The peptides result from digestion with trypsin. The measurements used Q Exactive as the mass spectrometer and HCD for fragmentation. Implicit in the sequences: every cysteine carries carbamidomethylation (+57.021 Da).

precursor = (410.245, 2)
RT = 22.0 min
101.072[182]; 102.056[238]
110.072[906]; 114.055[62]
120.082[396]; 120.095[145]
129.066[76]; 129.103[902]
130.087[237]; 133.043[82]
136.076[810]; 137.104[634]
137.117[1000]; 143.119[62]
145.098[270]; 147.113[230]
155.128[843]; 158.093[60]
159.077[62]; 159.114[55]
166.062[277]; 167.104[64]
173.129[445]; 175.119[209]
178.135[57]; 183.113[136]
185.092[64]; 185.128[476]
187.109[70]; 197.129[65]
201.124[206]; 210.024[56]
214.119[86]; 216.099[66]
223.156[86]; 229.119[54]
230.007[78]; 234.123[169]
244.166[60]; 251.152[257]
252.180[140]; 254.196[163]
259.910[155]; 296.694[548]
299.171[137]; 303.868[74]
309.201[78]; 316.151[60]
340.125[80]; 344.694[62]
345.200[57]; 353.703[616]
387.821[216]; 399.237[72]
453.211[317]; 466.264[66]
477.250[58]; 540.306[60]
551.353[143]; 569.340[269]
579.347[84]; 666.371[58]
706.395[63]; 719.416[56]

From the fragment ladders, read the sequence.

The precursor ion (m/z 410.245, charge 2+) has a neutral mass of 818.475 Da.

y series, read from the C-terminus, beginning at water plus a proton (19.018):
y1 155.128: +136.110 = K(+8.01)
y2 254.196: +99.068 = V
y ion 569.340: +315.144 = a gap that this step does not resolve
y ion 706.395: +137.055 = H
The whole peptide (MH+) lies 113.09 above the last y ion, matching L/I

b fragments, read from the N-terminus, starting with one proton (1.007):
b2 251.152: +250.145 = perhaps H + L/I (order unknown)
b4 453.211: +202.059 = perhaps A + M, or D + S (order unknown)
Taking water and the last b ion from MH+ leaves 348.26 = a gap that this step does not resolve

Given the precursor mass, the b ion at 453.211 and the y ion at 254.196 break bonds that are 113.08 apart: L/I

What the steps support is LH[202.059]LVK(+8.01); they leave the rest open. Read L as L or I.

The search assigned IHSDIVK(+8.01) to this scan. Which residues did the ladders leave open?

- SD: calculated 202.059, observed 202.059
The whole peptide comes to 818.474 Da, against 818.475 measured.

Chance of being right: 0.98
Explained peaks: 110.072 (imm. H) | 137.117 (y1-H2O) | 155.128 (y1) | 223.156 (a2) | 251.152 (b2) | 254.196 (y2) | 316.151 (SDI internal) | 340.125 (HSD internal) | 344.694 (y6-H2O++) | 353.703 (y6++) | 453.211 (b4) | 569.340 (y5) | 706.395 (y6)